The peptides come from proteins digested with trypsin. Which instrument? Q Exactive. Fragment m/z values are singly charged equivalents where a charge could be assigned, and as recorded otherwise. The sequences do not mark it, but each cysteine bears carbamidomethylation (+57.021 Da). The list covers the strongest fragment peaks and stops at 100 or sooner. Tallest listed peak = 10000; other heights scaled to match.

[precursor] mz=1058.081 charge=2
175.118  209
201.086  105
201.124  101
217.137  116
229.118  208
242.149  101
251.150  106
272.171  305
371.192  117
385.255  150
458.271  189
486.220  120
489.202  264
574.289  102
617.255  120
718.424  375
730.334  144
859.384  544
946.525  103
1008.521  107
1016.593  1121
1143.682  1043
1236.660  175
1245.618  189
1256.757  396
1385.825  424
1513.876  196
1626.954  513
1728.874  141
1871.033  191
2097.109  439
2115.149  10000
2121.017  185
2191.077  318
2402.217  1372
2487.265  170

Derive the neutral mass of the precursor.
Subtract 1.00728 from the m/z and multiply the result by 2: 2114.147 Da.

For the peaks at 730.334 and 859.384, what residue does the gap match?
Observed 129.050, residue mass 129.043, matched to glutamate (E).

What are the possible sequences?
IMEDLQELKPTVFISVPR [99%]

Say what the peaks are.
m/z 175.118: y1
m/z 217.137: a2
m/z 272.171: y2
m/z 371.192: int(LQE)
m/z 458.271: y4
m/z 486.220: int(EDLQ)
m/z 489.202: b4
m/z 718.424: y6
m/z 730.334: b6
m/z 859.384: b7
m/z 1143.682: y10
m/z 1256.757: y11
m/z 1385.825: y12
m/z 1513.876: y13
m/z 1626.954: y14
m/z 1871.033: y16
m/z 2115.149: parent